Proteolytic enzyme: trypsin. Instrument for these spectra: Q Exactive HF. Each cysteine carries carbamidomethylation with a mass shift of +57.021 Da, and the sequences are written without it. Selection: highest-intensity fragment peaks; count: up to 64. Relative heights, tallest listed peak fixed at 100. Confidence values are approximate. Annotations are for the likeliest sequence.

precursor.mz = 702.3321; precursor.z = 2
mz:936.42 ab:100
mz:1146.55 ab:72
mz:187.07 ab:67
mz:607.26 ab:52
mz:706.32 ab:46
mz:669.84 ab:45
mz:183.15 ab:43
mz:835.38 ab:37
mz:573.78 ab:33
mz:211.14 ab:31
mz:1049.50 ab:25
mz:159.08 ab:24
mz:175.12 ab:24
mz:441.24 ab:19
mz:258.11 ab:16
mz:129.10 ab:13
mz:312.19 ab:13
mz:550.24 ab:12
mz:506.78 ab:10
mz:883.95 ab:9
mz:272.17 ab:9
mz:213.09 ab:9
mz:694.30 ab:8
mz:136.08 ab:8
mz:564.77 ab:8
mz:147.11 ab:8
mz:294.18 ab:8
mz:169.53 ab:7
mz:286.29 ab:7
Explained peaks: 175.12 (y1 +R), 550.24 (y4 +SQC), 607.26 (y5 +G), 706.32 (y6 +V), 835.38 (y7 +E), 936.42 (y8 +T), 1049.50 (y9 +L), 1146.55 (y10 +P), 573.78 (y10 2+), 187.07 (b2 +DA), 258.11 (b3 +A), 564.77 (y10-H2O 2+), 159.08 (a2), 183.15 (internal PL-CO), 211.14 (internal PL), 294.18 (internal PLT-H2O), 312.19 (internal PLT)
Candidates, best first:
1. DAAPLTEVGSQCR, probability 0.99
Theoretical neutral mass: 1402.6511 Da
Matched intensity: 80%
Backbone bonds with an ion: 9 of 12
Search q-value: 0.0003
Neutral mass: 1402.650 Da
Order not fixed by the main ion series: D1-A2, S10-C12